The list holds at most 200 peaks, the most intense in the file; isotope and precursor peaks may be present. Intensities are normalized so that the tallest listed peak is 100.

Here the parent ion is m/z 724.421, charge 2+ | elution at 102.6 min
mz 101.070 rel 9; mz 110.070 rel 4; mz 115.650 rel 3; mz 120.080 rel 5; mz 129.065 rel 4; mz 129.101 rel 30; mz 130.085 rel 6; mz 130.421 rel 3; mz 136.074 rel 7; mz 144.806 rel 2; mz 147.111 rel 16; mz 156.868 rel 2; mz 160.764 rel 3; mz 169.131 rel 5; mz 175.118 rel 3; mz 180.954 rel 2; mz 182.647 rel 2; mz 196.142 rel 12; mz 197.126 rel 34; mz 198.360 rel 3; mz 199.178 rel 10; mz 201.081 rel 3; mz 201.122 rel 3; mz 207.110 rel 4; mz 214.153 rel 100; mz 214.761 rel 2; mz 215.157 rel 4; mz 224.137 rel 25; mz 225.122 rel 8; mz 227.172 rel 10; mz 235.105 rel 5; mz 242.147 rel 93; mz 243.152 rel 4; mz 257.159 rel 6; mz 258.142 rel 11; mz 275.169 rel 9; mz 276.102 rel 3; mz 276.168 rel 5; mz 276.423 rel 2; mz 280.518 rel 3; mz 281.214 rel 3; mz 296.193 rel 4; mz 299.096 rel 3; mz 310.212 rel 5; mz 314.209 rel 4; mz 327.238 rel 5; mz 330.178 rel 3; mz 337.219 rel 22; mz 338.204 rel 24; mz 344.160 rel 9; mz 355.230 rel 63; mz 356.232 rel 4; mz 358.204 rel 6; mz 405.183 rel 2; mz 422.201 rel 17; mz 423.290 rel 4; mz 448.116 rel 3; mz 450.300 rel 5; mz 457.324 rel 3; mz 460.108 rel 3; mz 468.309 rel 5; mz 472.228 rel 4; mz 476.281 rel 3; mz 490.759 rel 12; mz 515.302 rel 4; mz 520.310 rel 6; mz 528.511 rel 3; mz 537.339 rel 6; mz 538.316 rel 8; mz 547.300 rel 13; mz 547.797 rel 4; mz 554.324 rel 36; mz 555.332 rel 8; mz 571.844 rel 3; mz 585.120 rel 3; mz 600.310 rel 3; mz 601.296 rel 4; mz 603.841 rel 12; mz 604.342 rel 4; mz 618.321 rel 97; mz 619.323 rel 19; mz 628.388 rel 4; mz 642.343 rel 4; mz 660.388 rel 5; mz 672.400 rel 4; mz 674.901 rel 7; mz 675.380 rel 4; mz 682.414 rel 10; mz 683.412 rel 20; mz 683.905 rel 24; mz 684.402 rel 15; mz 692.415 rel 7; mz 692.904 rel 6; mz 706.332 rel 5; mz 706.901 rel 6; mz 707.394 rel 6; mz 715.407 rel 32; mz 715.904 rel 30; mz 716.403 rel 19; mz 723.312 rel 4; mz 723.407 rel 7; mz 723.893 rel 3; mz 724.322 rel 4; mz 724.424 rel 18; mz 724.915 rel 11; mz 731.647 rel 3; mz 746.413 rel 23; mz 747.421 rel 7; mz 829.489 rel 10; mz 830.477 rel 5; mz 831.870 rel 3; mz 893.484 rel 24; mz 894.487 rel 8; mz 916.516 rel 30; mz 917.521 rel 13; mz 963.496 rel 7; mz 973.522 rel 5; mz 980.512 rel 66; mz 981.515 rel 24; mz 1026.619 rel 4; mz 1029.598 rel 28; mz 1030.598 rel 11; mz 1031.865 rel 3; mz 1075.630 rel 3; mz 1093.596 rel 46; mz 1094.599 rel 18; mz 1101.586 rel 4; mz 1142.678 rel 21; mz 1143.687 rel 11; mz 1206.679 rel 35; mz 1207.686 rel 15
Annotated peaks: a1 = 101.07 | Imm-F = 120.08 | y1-18 = 129.10 | y1-17 = 130.09 | y1 = 147.11 | int. PV-28 = 169.13 | int. PV = 197.13 | int. LL-28 = 199.18 | int. LS = 201.12 | int. SF-28 = 207.11 | a2 = 214.15 | a2 isotope = 215.16 | b2-18 = 224.14 | b2-17 = 225.12 | int. LL = 227.17 | int. SF = 235.11 | b2 = 242.15 | b2 isotope = 243.15 | y2-18 = 257.16 | y2-17 = 258.14 | y2 = 275.17 | int. FK = 276.17 | a3 = 327.24 | b3-18 = 337.22 | b3-17 = 338.20 | int. PVM(ox) = 344.16 | b3 = 355.23 | b3 isotope = 356.23 | y3-64 = 358.20 | y3 = 422.20 | b4-18 = 450.30 | b4 = 468.31 | int. LSFK = 476.28 | y8^2 = 490.76 | y9-64^2 = 515.30 | b5-18 = 537.34 | b5-17 = 538.32 | y9^2 = 547.30 | y9^2 isotope = 547.80 | y5-64 = 554.32 | y5-64 isotope = 555.33 | y10-64^2 = 571.84 | y5-17 = 601.30 | y10^2 = 603.84 | y10^2 isotope = 604.34 | y5 = 618.32 | y5 isotope = 619.32 | y11-64^2 = 628.39 | y11^2 = 660.39 | y6-64 = 682.41 | prec-64^2 = 692.42 | prec-18^2 = 715.41 | prec-18^2 isotope = 715.90 | prec-18^2 2nd isotope = 716.40 | y6 = 746.41 | y6 isotope = 747.42 | y7-64 = 829.49 | y7 = 893.48 | y7 isotope = 894.49 | y8-64 = 916.52 | y8-64 isotope = 917.52 | y8-17 = 963.50 | y8 = 980.51 | y8 isotope = 981.52 | b9 = 1026.62 | y9-64 = 1029.60 | y9-64 isotope = 1030.60 | y9 = 1093.60 | y9 isotope = 1094.60 | y10-64 = 1142.68 | y10-64 isotope = 1143.69 | y10 = 1206.68 | y10 isotope = 1207.69
Likeliest peptide: QLLLSFKPVM(ox)QK
Confidence in the match: firm, 99%
Modifications: oxidation on M10
Molecular formula: C67H114N16O17S
Theoretical neutral mass: 1446.8269 Da
Organism: Homo sapiens
Observed mass: 1446.827 Da

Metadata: The sample was prepared from Homo sapiens. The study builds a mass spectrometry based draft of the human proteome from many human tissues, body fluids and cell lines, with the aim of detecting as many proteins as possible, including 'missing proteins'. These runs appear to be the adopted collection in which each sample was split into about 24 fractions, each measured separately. Proteins were proteolysed with trypsin. Fragmentation method: HCD.